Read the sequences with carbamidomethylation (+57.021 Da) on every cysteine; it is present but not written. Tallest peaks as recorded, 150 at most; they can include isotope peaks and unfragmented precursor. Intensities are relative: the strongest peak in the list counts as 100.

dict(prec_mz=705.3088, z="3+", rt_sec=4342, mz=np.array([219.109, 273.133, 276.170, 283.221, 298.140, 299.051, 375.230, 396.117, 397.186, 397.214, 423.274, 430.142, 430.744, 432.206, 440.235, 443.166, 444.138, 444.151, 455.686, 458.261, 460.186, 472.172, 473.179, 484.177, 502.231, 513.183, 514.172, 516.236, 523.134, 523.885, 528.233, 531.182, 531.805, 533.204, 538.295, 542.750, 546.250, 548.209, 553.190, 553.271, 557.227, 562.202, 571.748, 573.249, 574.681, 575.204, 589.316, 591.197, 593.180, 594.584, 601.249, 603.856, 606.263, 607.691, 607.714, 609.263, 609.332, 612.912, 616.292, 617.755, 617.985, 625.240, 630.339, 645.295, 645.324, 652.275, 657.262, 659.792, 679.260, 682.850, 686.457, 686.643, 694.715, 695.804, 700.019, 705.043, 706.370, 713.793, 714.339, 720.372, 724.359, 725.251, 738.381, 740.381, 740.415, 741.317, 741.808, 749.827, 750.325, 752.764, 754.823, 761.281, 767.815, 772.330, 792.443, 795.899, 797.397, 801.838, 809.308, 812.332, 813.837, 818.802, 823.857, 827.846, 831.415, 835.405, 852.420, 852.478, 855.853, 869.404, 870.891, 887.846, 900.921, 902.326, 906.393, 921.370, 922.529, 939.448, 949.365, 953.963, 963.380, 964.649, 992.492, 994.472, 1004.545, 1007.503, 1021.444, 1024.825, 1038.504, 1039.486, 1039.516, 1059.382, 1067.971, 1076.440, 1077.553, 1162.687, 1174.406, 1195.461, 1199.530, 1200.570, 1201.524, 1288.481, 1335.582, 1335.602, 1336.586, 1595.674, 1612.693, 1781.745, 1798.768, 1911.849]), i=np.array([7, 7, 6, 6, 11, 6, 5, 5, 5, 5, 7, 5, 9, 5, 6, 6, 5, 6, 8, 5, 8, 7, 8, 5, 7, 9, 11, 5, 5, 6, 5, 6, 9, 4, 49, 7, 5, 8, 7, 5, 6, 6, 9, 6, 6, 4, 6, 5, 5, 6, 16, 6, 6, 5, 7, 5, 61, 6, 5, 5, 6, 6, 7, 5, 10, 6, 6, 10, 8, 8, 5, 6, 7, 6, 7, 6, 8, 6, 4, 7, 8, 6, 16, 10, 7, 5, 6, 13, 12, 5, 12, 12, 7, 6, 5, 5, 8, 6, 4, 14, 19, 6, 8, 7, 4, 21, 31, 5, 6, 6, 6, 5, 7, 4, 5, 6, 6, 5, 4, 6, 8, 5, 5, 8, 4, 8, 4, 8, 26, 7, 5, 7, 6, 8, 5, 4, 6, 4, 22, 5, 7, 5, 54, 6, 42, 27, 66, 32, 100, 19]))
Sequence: DSIWNYHCWNEAYLSR (confident)
Formula: C95H128N26O28S
Mass error: -3.1 ppm
Intensity explained: 44%
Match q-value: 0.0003
Neutral mass: 2112.905 Da
Residues whose order the peaks leave open: D1-S2, H7-C8, L14-R16
Identified fragments: 298.14 b(3)-H2O, 375.23 y(3), 484.18 int(HCW), 502.23 b(4), 538.30 y(4), 575.20 int(NYHC), 601.25 int(WNYH), 609.33 y(5), 659.79 y(10)-NH3(2+), 720.37 y(6)-H2O, 738.38 y(6), 741.32 y(11)-NH3(2+), 749.83 y(11)(2+), 750.33 y(11)(2+) isotope, 835.41 y(7)-NH3, 852.42 y(7), 1038.50 y(8), 1059.38 b(8)-NH3, 1076.44 b(8), 1335.58 y(10), 1336.59 y(10) isotope, 1595.67 y(12)-NH3, 1612.69 y(12), 1781.75 y(13)-NH3, 1798.77 y(13), 1911.85 y(14)

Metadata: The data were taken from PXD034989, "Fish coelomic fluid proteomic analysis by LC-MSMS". Protease: trypsin. Mass spectrometer: timsTOF Pro.